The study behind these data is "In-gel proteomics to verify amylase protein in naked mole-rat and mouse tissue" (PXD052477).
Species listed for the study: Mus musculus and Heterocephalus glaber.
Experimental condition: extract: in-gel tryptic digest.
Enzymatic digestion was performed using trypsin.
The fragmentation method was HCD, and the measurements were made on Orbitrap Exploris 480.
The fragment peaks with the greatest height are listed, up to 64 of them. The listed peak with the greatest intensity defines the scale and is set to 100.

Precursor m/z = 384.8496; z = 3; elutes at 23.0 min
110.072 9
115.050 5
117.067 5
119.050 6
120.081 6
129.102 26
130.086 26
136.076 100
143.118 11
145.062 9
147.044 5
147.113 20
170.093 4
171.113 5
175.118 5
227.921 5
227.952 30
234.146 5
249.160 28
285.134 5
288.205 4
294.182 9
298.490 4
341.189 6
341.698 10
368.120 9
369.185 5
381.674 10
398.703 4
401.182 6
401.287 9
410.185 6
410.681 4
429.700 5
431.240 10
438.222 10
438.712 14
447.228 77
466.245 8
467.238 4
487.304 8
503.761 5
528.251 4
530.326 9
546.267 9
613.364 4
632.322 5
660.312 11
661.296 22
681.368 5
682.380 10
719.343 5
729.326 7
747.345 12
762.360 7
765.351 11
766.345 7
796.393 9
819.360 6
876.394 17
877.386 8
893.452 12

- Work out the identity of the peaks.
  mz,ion
147.113,y1 +K
294.182,y2 +F
431.240,y3 +H
546.267,y4 +D
661.296,y5 +D
381.674,y6²⁺ +T
819.360,y7 +G
410.185,y7²⁺
129.102,y1-H2O
130.086,y1-NH3
401.182,y7-H2O²⁺
249.160,a2
368.120,int DDH
110.072,Imm-H
120.081,Imm-F
136.076,Imm-Y

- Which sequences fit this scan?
  YLGGTDDHFK (prob. 99%)